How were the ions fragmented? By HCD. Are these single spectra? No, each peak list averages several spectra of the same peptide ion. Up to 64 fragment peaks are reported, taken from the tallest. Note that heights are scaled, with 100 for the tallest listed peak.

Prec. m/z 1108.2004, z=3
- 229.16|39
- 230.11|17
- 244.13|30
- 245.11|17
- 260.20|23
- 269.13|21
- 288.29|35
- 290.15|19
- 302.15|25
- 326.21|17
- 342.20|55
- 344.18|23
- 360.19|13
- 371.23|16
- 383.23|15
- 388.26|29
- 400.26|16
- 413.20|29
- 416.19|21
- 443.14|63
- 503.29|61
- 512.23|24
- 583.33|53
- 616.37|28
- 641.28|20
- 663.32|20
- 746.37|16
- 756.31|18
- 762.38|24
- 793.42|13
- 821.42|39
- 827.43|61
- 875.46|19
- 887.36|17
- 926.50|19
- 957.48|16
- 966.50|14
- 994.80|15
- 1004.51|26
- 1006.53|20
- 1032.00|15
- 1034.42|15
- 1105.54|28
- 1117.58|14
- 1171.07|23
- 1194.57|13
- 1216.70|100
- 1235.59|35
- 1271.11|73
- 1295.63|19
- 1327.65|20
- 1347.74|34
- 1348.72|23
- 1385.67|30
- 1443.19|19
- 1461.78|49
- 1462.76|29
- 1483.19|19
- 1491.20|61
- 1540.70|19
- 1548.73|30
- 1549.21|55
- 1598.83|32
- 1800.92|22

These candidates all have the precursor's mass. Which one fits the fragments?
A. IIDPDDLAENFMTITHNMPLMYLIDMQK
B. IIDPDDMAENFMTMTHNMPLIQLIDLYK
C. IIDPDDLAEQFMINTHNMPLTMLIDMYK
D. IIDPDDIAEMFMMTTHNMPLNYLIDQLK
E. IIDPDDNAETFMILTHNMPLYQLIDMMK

D, sequence IIDPDDIAEMFMMTTHNMPLNYLIDQLK. Matched b and y ions: 7 for A, 5 for B, 7 for C, 20 for D and 4 for E.

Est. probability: 99%
Fragment ions: 1216.70 y10, 1271.11 y21++, 443.14 internal DPDD, 503.29 y4, 1491.20 y25++, 1549.21 y26++ isotope, 342.20 b3, 1461.78 y12, 1235.59 y20++, 1347.74 y11, 1598.83 y13, 1548.73 y26++, 388.26 y3, 1462.76 y12 isotope, 616.37 y5, 1105.54 y18++, 512.23 internal PDDIA, 1171.07 y19++, 260.20 y2, 1800.92 y15, 1327.65 y22++, 641.28 internal PDDIAE, 1006.53 y8, 371.23 y3-NH3, 957.48 y16-H2O++, 1032.00 y17++, 966.50 y16++